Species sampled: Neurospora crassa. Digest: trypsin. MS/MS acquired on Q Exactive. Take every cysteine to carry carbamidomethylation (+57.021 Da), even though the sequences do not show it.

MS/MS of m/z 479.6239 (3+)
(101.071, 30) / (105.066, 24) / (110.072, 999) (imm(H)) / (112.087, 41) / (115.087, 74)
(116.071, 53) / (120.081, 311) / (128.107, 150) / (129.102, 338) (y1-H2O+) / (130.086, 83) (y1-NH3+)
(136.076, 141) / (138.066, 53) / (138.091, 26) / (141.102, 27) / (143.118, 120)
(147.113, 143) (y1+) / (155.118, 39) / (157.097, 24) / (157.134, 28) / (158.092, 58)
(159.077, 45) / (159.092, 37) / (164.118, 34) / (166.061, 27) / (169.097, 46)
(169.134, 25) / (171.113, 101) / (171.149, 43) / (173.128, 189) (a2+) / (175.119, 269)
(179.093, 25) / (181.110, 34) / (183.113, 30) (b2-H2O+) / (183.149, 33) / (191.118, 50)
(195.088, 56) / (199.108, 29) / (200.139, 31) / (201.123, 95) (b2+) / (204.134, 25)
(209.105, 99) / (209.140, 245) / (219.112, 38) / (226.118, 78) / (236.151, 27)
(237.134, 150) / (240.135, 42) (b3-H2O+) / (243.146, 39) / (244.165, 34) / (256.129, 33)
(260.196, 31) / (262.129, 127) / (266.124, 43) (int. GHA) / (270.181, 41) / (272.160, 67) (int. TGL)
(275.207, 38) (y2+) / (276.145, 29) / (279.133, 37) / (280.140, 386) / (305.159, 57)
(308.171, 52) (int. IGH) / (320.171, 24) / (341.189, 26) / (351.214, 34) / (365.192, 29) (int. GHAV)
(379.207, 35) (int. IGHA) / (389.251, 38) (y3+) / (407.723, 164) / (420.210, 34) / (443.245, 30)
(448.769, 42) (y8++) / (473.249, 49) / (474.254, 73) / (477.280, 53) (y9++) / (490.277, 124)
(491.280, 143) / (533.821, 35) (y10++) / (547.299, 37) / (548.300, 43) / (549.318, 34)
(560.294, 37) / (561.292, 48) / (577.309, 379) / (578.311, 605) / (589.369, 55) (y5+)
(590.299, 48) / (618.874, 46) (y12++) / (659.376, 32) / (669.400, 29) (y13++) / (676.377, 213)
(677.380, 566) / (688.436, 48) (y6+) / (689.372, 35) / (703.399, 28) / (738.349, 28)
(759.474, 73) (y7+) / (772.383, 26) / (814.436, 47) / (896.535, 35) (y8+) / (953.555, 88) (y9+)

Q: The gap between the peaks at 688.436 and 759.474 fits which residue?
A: The gap is 71.038, which matches alanine (A), residue mass 71.037.

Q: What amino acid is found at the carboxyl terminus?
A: Lysine, symbol K.

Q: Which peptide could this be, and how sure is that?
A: VTGLIGHAVSLNKK
Confidence: 0.99
Also possible: none